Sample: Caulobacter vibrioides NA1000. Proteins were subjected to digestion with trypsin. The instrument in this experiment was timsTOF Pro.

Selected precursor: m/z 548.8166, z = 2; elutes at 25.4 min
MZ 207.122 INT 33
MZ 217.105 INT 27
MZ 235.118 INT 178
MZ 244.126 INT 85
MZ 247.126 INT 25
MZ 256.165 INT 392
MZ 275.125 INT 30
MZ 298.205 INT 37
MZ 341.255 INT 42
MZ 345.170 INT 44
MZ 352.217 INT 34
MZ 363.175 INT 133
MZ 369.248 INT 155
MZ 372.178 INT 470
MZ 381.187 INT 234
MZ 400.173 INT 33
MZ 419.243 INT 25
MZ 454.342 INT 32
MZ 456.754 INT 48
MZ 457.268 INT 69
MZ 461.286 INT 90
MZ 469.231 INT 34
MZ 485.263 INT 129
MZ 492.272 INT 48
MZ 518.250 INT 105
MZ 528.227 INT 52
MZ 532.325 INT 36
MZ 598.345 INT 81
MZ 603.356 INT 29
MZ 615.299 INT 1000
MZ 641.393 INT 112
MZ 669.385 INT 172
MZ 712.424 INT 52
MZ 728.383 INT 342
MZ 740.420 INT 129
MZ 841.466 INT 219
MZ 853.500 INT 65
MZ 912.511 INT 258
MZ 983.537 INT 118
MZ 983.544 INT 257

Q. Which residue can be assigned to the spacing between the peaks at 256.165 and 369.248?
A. The gap amounts to 113.083; the matching residue is leucine or isoleucine (L/I) at residue mass 113.084.

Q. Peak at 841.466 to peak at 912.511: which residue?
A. Subtraction gives 71.045, which matches the residue mass of alanine (A) (71.037).

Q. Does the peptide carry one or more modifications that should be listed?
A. No, none.

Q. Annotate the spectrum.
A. 244.126 -> y2 +PQ, 381.187 -> y3 +H, 518.250 -> y4 +H, 615.299 -> y5 +P, 728.383 -> y6 +L, 841.466 -> y7 +L, 912.511 -> y8 +A, 456.754 -> y8^2, 983.544 -> y9 +A, 492.272 -> y9^2, 256.165 -> b3 +IAA, 369.248 -> b4 +L, 853.500 -> b8, 363.175 -> y3-H2O, 341.255 -> a4, 207.122 -> int(PH-CO), 235.118 -> int(PH), 275.125 -> int(HH), 372.178 -> int(PHH), 461.286 -> int(LLPH), 469.231 -> int(PHHP), 485.263 -> int(LPHH)

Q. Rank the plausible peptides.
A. IAALLPHHPQ [0.99]

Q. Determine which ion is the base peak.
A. That peak, m/z 615.299, is y5: the last 5 residues (PHHPQ), charge 1+.

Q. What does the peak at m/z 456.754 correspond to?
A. m/z 456.754: y8^2, the last 8 residues (ALLPHHPQ), charge 2+.

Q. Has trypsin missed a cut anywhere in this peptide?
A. None.